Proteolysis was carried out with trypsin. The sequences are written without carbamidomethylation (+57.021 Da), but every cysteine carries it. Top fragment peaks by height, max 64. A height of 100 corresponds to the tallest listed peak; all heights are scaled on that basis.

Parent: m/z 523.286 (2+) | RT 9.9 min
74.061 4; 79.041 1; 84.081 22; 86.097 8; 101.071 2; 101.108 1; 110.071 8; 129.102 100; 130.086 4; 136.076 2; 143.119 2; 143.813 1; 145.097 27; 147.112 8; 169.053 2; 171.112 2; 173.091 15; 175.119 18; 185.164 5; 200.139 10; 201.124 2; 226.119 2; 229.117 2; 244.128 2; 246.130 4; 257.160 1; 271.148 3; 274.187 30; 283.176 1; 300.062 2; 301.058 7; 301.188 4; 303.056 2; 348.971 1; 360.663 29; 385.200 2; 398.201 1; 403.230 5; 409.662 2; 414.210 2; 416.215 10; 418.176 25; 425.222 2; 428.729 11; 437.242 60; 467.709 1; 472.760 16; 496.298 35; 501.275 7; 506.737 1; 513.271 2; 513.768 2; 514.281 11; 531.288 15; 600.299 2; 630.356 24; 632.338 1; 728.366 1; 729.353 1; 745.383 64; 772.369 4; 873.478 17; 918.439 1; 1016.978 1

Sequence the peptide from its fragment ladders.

Given a precursor m/z of 523.286 and a charge of 2+, the neutral mass equals 1044.557 Da.

y series read C-terminus first; origin at water plus a proton (19.018):
y1 175.119: +156.101 = R
y2 274.187: +99.068 = V
y3 403.230: +129.043 = E
y4 531.288: +128.058 = Q
y5 630.356: +99.068 = V
y6 745.383: +115.027 = D
y7 873.478: +128.095 = K
Subtract the last y ion from the whole peptide (MH+): 172.09 = possibly A + T

We read the b series from the N-terminus, starting from a proton (1.007):
b2 173.091: +172.084 = possibly A + T
b3 301.188: +128.097 = K
b4 416.215: +115.027 = D

Sequence with mass gaps: [172.084 Da]KDVQEVR.

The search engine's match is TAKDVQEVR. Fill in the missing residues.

172.084 = TA (calculated 172.085)
The whole peptide comes to 1044.556 Da, against 1044.557 measured.

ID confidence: 99%
Labelled peaks:
ion	m/z
a1	74.061
imm(K-NH3)	84.081
imm(Q)	101.071
imm(K)	101.108
a2	145.097
b2	173.091
y1	175.119
int(AK)	200.139
int(EV-CO)	201.124
int(EV)	229.117
int(KD)	244.128
y2-NH3	257.160
y2	274.187
b3-H2O	283.176
b3	301.188
b4-H2O	398.201
y3	403.230
b4	416.215
y7-NH3^2	428.729
y7^2	437.242
y8^2	472.760
y4-H2O	513.271
parent-H2O^2	514.281
y4	531.288
y5	630.356
y6	745.383
y7	873.478